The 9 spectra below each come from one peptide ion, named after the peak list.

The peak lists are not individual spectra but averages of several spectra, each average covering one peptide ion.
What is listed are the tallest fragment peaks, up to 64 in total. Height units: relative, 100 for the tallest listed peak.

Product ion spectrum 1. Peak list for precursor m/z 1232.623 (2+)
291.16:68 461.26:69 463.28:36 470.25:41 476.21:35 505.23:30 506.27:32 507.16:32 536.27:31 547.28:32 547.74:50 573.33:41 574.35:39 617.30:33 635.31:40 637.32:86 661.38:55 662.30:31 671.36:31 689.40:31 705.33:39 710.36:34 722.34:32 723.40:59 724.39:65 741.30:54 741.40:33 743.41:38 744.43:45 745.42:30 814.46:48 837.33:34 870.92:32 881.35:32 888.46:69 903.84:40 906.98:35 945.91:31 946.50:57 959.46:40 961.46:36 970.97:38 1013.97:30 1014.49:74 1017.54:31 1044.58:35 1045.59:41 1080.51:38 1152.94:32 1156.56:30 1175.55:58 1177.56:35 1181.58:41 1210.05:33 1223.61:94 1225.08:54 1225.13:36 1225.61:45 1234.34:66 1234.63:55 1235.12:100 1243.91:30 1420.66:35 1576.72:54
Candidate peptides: {"VDIIGATAFGVSGTPADC[+57.0215]ASLGISGK": "probable"}
Bonds covered: 8 of 25 | Order not shown by the fragments: V1-A8, G10-V11, S12-T14, P15-A19, G22-I23, S24-K26
Assignments:
291.16 68 y3
461.26 69 y5
463.28 36 ?
470.25 41 ?
476.21 35 ?
505.23 30 ?
506.27 32 ?
507.16 32 ?
536.27 31 ?
547.28 32 ?
547.74 50 ?
573.33 41 ?
574.35 39 y6
617.30 33 ?
635.31 40 ?
637.32 86 ?
661.38 55 y7
662.30 31 ?
671.36 31 ?
689.40 31 ?
705.33 39 ?
710.36 34 ?
722.34 32 ?
723.40 59 b8-H2O
724.39 65 ?
741.30 54 ?
741.40 33 b8
743.41 38 ?
744.43 45 ?
745.42 30 ?
814.46 48 ?
837.33 34 ?
870.92 32 ?
881.35 32 ?
888.46 69 b9
903.84 40 ?
906.98 35 ?
945.91 31 ?
946.50 57 ?
959.46 40 ?
961.46 36 ?
970.97 38 ?
1013.97 30 ?
1014.49 74 ?
1017.54 31 ?
1044.58 35 b11
1045.59 41 b11 iso1
1080.51 38 ?
1152.94 32 ?
1156.56 30 ?
1175.55 58 y12
1177.56 35 ?
1181.58 41 ?
1210.05 33 ?
1223.61 94 parent-H2O²⁺
1225.08 54 ?
1225.13 36 ?
1225.61 45 ?
1234.34 66 ?
1234.63 55 ?
1235.12 100 ?
1243.91 30 ?
1420.66 35 y15
1576.72 54 y17

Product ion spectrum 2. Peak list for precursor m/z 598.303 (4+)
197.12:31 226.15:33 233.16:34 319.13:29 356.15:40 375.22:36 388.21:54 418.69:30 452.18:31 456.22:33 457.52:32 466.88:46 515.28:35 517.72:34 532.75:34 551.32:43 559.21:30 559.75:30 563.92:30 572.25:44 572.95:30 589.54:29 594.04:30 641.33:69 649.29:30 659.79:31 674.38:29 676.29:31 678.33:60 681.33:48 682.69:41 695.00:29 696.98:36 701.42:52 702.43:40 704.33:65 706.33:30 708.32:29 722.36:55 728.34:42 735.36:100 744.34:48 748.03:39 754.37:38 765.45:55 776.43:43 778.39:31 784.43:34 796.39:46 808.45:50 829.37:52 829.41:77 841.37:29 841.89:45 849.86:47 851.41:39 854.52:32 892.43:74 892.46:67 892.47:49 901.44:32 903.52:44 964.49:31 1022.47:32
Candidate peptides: {"WGPQHQTLSGDHSALTIWLDK": "probable"}
Bonds covered: 7 of 20 | Order not shown by the fragments: G2-Q4, H5-T7, L8-S9, G10-L15, I17-W18, L19-K21
Assignments:
197.12 31 ?
226.15 33 ?
233.16 34 ?
319.13 29 ?
356.15 40 ?
375.22 36 y3
388.21 54 y6²⁺
418.69 30 ?
452.18 31 b4-NH3
456.22 33 ?
457.52 32 ?
466.88 46 ?
515.28 35 y9-NH3²⁺
517.72 34 ?
532.75 34 ?
551.32 43 ?
559.21 30 ?
559.75 30 ?
563.92 30 ?
572.25 44 ?
572.95 30 b16³⁺
589.54 29 ?
594.04 30 parent-NH3⁴⁺
641.33 69 y17³⁺
649.29 30 ?
659.79 31 ?
674.38 29 y5
676.29 31 ?
678.33 60 y12²⁺
681.33 48 ?
682.69 41 ?
695.00 29 ?
696.98 36 ?
701.42 52 ?
702.43 40 ?
704.33 65 ?
706.33 30 ?
708.32 29 ?
722.36 55 ?
728.34 42 ?
735.36 100 y20³⁺
744.34 48 ?
748.03 39 ?
754.37 38 ?
765.45 55 ?
776.43 43 ?
778.39 31 y14²⁺
784.43 34 ?
796.39 46 ?
808.45 50 ?
829.37 52 ?
829.41 77 ?
841.37 29 ?
841.89 45 ?
849.86 47 b16-H2O²⁺
851.41 39 ?
854.52 32 ?
892.43 74 ?
892.46 67 ?
892.47 49 ?
901.44 32 ?
903.52 44 ?
964.49 31 ?
1022.47 32 ?

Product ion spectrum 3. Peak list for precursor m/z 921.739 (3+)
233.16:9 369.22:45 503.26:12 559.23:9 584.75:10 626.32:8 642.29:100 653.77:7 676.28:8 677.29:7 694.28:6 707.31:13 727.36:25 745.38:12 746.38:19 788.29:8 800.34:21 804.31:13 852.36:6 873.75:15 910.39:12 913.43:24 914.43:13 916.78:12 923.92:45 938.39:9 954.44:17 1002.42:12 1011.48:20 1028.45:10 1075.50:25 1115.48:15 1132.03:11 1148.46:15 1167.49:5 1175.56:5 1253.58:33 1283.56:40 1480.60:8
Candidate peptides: {"VADDGTVTENYWEPASDDATEQPPR": "probable"}
Bonds covered: 10 of 24 | Order not shown by the fragments: V1-T6, V7-E9, Y11-E13, P14-A15, D18-A19, E21-Q22, P23-R25
Assignments:
233.16 9 ?
369.22 45 y3
503.26 12 ?
559.23 9 b6
584.75 10 y11-H2O²⁺
626.32 8 y5
642.29 100 y12²⁺
653.77 7 ?
676.28 8 ?
677.29 7 ?
694.28 6 ?
707.31 13 ?
727.36 25 y6
745.38 12 ?
746.38 19 ?
788.29 8 ?
800.34 21 ?
804.31 13 ?
852.36 6 ?
873.75 15 ?
910.39 12 ?
913.43 24 y8
914.43 13 y8 iso1
916.78 12 ?
923.92 45 ?
938.39 9 y16²⁺
954.44 17 ?
1002.42 12 b10
1011.48 20 ?
1028.45 10 y9
1075.50 25 ?
1115.48 15 y10
1132.03 11 ?
1148.46 15 b11-NH3
1167.49 5 ?
1175.56 5 ?
1253.58 33 ?
1283.56 40 y12
1480.60 8 b13

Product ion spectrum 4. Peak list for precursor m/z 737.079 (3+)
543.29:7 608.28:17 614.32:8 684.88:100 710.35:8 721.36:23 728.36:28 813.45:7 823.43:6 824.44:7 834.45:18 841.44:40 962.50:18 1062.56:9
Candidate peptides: {"WAITAAGGIPPLVQILETGSSK": "probable"}
Bonds covered: 8 of 21 | Order not shown by the fragments: W1-A5, P10-V13, E17-K22
Assignments:
543.29 7 b5
608.28 17 y6
614.32 8 b6
684.88 100 y13²⁺
710.35 8 b8-H2O
721.36 23 y7
728.36 28 b8
813.45 7 a9
823.43 6 b9-H2O
824.44 7 b9-H2O iso1
834.45 18 y8
841.44 40 b9
962.50 18 y9
1062.56 9 ?

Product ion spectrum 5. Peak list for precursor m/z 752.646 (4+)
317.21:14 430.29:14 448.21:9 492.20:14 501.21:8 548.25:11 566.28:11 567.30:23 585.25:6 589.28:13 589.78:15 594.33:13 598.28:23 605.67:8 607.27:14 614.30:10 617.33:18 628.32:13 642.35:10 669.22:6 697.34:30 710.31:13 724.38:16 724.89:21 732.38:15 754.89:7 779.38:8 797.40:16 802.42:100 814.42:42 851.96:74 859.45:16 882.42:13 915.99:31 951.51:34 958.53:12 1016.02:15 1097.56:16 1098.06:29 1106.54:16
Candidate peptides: {"VTLADQSVYEAQVVGFDQDKDVAVLGIK": "probable"}
Bonds covered: 10 of 27 | Order not shown by the fragments: V1-Q6, S7-V8, V14-G15, F16-V24, G26-K28
Assignments:
317.21 14 y3
430.29 14 y4
448.21 9 ?
492.20 14 internal YEAQ
501.21 8 ?
548.25 11 ?
566.28 11 ?
567.30 23 ?
585.25 6 ?
589.28 13 ?
589.78 15 ?
594.33 13 ?
598.28 23 ?
605.67 8 ?
607.27 14 ?
614.30 10 ?
617.33 18 ?
628.32 13 b6
642.35 10 y12-NH3²⁺
669.22 6 ?
697.34 30 b7-H2O
710.31 13 ?
724.38 16 y13²⁺
724.89 21 y13²⁺ iso1
732.38 15 ?
754.89 7 ?
779.38 8 ?
797.40 16 b8-NH3
802.42 100 y15²⁺
814.42 42 b8
851.96 74 y16²⁺
859.45 16 ?
882.42 13 ?
915.99 31 y17²⁺
951.51 34 y18²⁺
958.53 12 ?
1016.02 15 y19²⁺
1097.56 16 ?
1098.06 29 ?
1106.54 16 b10

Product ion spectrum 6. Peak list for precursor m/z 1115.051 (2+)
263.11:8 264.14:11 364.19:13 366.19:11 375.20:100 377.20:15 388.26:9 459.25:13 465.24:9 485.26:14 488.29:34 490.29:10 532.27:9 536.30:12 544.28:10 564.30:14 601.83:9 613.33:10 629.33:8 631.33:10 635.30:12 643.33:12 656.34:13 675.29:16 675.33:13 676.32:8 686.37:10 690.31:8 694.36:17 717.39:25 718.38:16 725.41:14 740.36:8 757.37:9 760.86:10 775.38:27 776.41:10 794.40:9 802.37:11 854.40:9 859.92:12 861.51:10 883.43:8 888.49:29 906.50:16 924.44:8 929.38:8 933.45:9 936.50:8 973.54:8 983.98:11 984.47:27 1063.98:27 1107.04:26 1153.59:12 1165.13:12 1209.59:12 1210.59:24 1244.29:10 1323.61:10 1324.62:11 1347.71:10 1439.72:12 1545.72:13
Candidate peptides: {"VYTLSQTLTSDSSESAALPMK": "probable"}
Bonds covered: 9 of 20 | Order not shown by the fragments: V1-Y2, L4-S5, Q6-L8, T9-D11, S13-E14, S15-A17, P19-K21
Assignments:
263.11 8 ?
264.14 11 ?
364.19 13 b3
366.19 11 ?
375.20 100 y3
377.20 15 ?
388.26 9 ?
459.25 13 b4-H2O
465.24 9 internal YTLS
485.26 14 ?
488.29 34 y4
490.29 10 ?
532.27 9 ?
536.30 12 a5
544.28 10 ?
564.30 14 b5
601.83 9 ?
613.33 10 y6-NH3
629.33 8 ?
631.33 10 ?
635.30 12 ?
643.33 12 ?
656.34 13 ?
675.29 16 ?
675.33 13 b6-NH3
676.32 8 ?
686.37 10 ?
690.31 8 ?
694.36 17 ?
717.39 25 y7
718.38 16 ?
725.41 14 ?
740.36 8 ?
757.37 9 ?
760.86 10 y15-NH3²⁺
775.38 27 b7-H2O
776.41 10 b7-NH3
794.40 9 ?
802.37 11 ?
854.40 9 ?
859.92 12 ?
861.51 10 ?
883.43 8 ?
888.49 29 b8-H2O
906.50 16 b8
924.44 8 y18-H2O²⁺
929.38 8 ?
933.45 9 y9
936.50 8 ?
973.54 8 ?
983.98 11 y19²⁺
984.47 27 ?
1063.98 27 ?
1107.04 26 ?
1153.59 12 ?
1165.13 12 ?
1209.59 12 b11
1210.59 24 ?
1244.29 10 ?
1323.61 10 y13
1324.62 11 y13 iso1
1347.71 10 ?
1439.72 12 ?
1545.72 13 ?

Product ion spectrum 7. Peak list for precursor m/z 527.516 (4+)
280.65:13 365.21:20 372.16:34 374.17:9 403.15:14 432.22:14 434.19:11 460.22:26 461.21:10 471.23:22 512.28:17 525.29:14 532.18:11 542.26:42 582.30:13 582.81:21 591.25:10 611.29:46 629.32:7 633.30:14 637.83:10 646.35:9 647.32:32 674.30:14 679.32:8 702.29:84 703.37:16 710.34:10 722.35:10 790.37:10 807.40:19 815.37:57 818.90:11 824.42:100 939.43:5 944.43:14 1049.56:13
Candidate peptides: {"YAHVAC[+57.0215]LENPKPTNFFAK": "confident"}
Bonds covered: 10 of 17 | Order not shown by the fragments: Y1-H3, P10-K11, P12-N14, F16-K18
Assignments:
280.65 13 ?
365.21 20 y3
372.16 34 b3
374.17 9 ?
403.15 14 internal C[+57.0215]LE
432.22 14 ?
434.19 11 ?
460.22 26 ?
461.21 10 ?
471.23 22 b4
512.28 17 y4
525.29 14 y9²⁺
532.18 11 ?
542.26 42 b5
582.30 13 y10²⁺
582.81 21 ?
591.25 10 ?
611.29 46 ?
629.32 7 ?
633.30 14 b11-H2O²⁺
637.83 10 y11-H2O²⁺
646.35 9 ?
647.32 32 ?
674.30 14 a6
679.32 8 ?
702.29 84 b6
703.37 16 y12²⁺
710.34 10 y6-NH3
722.35 10 ?
790.37 10 ?
807.40 19 y7-NH3
815.37 57 b7
818.90 11 y14²⁺
824.42 100 y7
939.43 5 ?
944.43 14 b8
1049.56 13 y9

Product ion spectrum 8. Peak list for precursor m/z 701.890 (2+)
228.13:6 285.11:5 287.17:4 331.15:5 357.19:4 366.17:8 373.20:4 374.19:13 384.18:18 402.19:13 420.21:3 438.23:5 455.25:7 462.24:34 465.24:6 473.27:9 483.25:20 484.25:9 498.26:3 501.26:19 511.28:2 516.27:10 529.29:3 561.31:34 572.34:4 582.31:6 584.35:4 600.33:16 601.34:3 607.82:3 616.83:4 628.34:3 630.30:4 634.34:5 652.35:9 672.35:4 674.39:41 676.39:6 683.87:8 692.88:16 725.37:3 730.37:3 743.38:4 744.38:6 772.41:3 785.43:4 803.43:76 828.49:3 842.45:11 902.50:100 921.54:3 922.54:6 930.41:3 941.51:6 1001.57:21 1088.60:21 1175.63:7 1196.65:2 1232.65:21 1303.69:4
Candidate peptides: {"VAGSSVVELVGMVR": "confident"}
Bonds covered: 10 of 13 | Order not shown by the fragments: G11-R14
Assignments:
228.13 6 b3
285.11 5 ?
287.17 4 ?
331.15 5 internal GSSV
357.19 4 ?
366.17 8 ?
373.20 4 internal SSVV
374.19 13 a5
384.18 18 b5-H2O
402.19 13 b5
420.21 3 ?
438.23 5 ?
455.25 7 ?
462.24 34 y4
465.24 6 ?
473.27 9 a6
483.25 20 b6-H2O
484.25 9 b6-H2O iso1
498.26 3 ?
501.26 19 b6
511.28 2 ?
516.27 10 ?
529.29 3 ?
561.31 34 y5
572.34 4 a7
582.31 6 b7-H2O
584.35 4 ?
600.33 16 b7
601.34 3 b7 iso1
607.82 3 y12-H2O²⁺
616.83 4 y12²⁺
628.34 3 ?
630.30 4 ?
634.34 5 ?
652.35 9 y13²⁺
672.35 4 ?
674.39 41 y6
676.39 6 ?
683.87 8 ?
692.88 16 parent-H2O²⁺
725.37 3 ?
730.37 3 ?
743.38 4 ?
744.38 6 ?
772.41 3 ?
785.43 4 y7-H2O
803.43 76 y7
828.49 3 ?
842.45 11 b9
902.50 100 y8
921.54 3 ?
922.54 6 ?
930.41 3 ?
941.51 6 b10
1001.57 21 y9
1088.60 21 y10
1175.63 7 y11
1196.65 2 ?
1232.65 21 y12
1303.69 4 y13

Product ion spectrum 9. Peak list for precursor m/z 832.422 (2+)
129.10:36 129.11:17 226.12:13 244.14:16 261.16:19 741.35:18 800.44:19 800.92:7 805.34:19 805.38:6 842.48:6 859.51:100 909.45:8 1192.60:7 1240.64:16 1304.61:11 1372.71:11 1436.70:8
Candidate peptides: {"VKDEEGM[+15.9949]PAFALVNK": "probable"}
Bonds covered: 5 of 14 | Order not shown by the fragments: V1-K2, D3-E4, E5-M7, P8-L12, N14-K15
Assignments:
129.10 36 y1-H2O
129.11 17 ?
226.12 13 ?
244.14 16 ?
261.16 19 y2
741.35 18 b7-CH4SO
800.44 19 ?
800.92 7 ?
805.34 19 b7
805.38 6 ?
842.48 6 y8-NH3
859.51 100 y8
909.45 8 ?
1192.60 7 y11
1240.64 16 b12-CH4SO
1304.61 11 b12
1372.71 11 ?
1436.70 8 y13

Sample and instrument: This sample is of Zea mays origin. Fragmentation mode: CID.